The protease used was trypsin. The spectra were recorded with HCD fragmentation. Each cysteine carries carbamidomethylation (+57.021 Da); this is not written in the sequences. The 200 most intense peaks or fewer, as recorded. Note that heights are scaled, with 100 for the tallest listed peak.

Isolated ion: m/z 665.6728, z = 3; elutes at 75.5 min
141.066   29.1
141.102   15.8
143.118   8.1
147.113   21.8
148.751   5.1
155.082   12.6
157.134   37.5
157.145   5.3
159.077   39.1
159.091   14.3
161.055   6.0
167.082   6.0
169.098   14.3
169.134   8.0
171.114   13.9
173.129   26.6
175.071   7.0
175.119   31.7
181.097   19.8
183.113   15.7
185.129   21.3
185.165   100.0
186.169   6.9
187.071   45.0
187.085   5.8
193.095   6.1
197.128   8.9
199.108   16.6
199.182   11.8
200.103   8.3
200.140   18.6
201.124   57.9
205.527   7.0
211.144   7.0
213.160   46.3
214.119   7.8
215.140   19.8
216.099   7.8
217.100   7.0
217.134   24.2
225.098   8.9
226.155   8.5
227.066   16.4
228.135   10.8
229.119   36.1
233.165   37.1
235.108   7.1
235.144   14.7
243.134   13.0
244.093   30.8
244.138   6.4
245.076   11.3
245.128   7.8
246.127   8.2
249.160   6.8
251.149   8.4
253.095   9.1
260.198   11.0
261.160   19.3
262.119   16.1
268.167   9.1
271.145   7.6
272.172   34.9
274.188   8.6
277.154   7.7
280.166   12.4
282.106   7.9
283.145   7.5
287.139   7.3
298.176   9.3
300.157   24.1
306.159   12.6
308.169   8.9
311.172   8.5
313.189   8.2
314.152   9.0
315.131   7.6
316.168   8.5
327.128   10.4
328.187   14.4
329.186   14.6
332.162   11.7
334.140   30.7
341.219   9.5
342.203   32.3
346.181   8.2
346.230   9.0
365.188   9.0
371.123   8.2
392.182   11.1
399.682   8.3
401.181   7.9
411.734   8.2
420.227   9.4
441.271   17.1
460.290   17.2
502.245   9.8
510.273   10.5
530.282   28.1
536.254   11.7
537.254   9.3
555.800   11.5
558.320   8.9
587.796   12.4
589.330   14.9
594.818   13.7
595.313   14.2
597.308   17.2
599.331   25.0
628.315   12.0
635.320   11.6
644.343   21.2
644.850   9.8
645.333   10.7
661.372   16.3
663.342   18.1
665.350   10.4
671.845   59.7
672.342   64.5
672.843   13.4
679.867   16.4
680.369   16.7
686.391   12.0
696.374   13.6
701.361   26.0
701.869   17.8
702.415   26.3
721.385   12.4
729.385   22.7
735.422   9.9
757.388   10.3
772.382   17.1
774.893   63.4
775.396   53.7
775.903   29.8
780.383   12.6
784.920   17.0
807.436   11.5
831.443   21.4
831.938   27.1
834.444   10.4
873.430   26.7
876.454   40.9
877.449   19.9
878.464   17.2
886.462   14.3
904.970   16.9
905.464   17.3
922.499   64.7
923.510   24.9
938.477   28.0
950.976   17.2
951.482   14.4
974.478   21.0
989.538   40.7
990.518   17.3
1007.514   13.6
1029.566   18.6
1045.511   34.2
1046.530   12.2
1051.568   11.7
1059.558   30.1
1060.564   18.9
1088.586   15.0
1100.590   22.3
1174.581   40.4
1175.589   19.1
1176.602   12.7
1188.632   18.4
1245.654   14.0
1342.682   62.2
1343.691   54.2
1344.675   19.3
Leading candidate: GEFLFNIDHGYLEALTR, 99%
Modified residues: none
Chemical formula: C92H135N23O27
Monoisotopic mass: 1993.9898 Da
Intensity explained: 23%
Backbone bonds with an ion: 12 of 16
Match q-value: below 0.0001
Measured neutral mass: 1993.997 Da
Residues whose order the peaks leave open: G1-E2, G10-Y11, A14-T16
Marked peaks:
175.119 → y1+
460.290 → y4+
589.330 → y5+
702.415 → y6+
922.499 → y8+
1059.558 → y9+
530.282 → y9++
1174.581 → y10+
587.796 → y10++
644.343 → y11++
701.361 → y12++
774.893 → y13++
831.443 → y14++
904.970 → y15++
187.071 → b2+
334.140 → b3+
159.077 → a2+
644.850 → y11++ isotope
775.396 → y13++ isotope
775.903 → y13++ 2nd isotope
831.938 → y14++ isotope
905.464 → y15++ isotope
923.510 → y8+ isotope
1060.564 → y9+ isotope
1175.589 → y10+ isotope
1176.602 → y10+ 2nd isotope